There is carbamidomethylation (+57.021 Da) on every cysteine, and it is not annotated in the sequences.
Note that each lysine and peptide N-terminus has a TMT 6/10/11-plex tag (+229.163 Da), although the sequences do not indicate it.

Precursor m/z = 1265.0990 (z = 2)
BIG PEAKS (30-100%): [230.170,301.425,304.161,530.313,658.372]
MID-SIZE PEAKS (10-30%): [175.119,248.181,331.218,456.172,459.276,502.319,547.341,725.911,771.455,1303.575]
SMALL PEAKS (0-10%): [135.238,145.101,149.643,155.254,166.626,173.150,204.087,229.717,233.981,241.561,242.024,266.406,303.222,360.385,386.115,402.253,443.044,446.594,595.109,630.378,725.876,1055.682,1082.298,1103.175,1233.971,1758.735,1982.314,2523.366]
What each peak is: [(175.119, "y1 +R"), (304.161, "y2 +E"), (1303.575, "y11"), (1758.735, "y16"), (331.218, "b1 +T"), (402.253, "b2 +A"), (459.276, "b3 +G"), (530.313, "b4 +A"), (658.372, "b5 +Q"), (771.455, "b6 +L"), (303.222, "a1"), (502.319, "a4"), (630.378, "a5"), (456.172, "int(PGGED)"), (230.170, "whole tag")]
Top candidate: TAGAQLPGGEDAACGPWLEDER (90%)
Modifications: only the fixed ones
Calculated mass: 2528.1805 Da
Bonds covered: 9 of 21
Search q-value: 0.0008
Protein: Predicted gene 7694 (Gm7694, J3QNH8)
Position in protein: 85-106
Organism: Mus musculus
Measured neutral mass: 2528.183 Da

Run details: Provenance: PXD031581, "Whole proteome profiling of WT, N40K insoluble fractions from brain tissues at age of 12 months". Organism: Mus musculus. The sample: run type: fraction series; material: hippocampus; time: 12 months of age; extract: RIPA-insoluble fraction (8 M urea, 2% SDS); tmt mix: wild type and N40K transgenic; fraction: 25. Proteins were digested with trypsin. Instrument: Q Exactive HF, HCD.